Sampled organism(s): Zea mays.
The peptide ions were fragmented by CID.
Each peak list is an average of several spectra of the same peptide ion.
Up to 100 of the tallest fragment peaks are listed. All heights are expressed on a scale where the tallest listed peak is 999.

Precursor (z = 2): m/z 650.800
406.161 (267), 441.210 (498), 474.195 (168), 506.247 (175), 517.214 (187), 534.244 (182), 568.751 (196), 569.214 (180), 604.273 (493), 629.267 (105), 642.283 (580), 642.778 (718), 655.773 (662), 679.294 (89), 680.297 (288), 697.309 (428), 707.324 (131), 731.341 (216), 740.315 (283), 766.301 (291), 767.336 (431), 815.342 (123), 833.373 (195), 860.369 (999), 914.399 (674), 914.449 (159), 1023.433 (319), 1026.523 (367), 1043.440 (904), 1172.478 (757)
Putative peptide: KEEFYYYMK
Probability: 99%
Competing matches: none
Modified residues: none; Molecular formula: C63H85N11O17S; Calculated mass: 1299.5846 Da; Order not fixed by the main ion series: M8-K9
Annotated peaks:
406.16  internal-EEF
441.21  y3
474.20  internal-FYY
506.25  a4
534.24  b4
569.21  internal-EEFY
604.27  y4
642.28  prec-NH3^2+
642.78  prec-NH3^2+ M+1
679.29  b5-H2O
697.31  b5
767.34  y5
860.37  b6
914.40  y6
1023.43  b7
1043.44  y7
1172.48  y8